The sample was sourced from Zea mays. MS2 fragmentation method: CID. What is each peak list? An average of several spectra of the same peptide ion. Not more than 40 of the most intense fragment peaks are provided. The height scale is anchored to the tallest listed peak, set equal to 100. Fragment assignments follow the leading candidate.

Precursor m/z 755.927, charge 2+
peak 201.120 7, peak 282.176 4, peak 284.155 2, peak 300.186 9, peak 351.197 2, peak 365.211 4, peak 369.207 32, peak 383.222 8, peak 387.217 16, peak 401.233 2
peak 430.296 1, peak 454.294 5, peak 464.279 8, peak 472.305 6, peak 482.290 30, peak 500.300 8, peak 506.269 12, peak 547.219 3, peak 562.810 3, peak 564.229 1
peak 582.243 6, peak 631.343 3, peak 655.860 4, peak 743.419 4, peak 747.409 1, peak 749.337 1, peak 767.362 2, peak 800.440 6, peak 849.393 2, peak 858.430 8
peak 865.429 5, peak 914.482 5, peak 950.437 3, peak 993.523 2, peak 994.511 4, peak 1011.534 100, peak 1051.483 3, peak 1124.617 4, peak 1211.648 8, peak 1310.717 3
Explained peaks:
| m/z | ion |
|---|---|
| 201.120 | b_2 |
| 282.176 | b_3-H2O |
| 300.186 | b_3 |
| 369.207 | b_4-H2O |
| 387.217 | b_4 |
| 430.296 | y_4 |
| 472.305 | a_5 |
| 482.290 | b_5-H2O |
| 500.300 | b_5 |
| 506.269 | y_10 2+ |
| 562.810 | y_11 2+ |
| 582.243 | int(PNGPSE) |
| 655.860 | y_13 2+ |
| 743.419 | y_7 |
| 747.409 | precursor-NH3 2+ |
| 800.440 | y_8 |
| 914.482 | y_9 |
| 993.523 | y_10-H2O |
| 994.511 | y_10-NH3 |
| 1011.534 | y_10 |
| 1124.617 | y_11 |
| 1211.648 | y_12 |
| 1310.717 | y_13 |
Shortlist:
1) TVVSIPNGPSELAVK | 0.99
PTMs: none
Molecular formula: C67H115N17O22
Calculated monoisotopic mass: 1509.8403 Da
Share of listed intensity explained: 81%
Backbone bonds with an ion: 8 of 14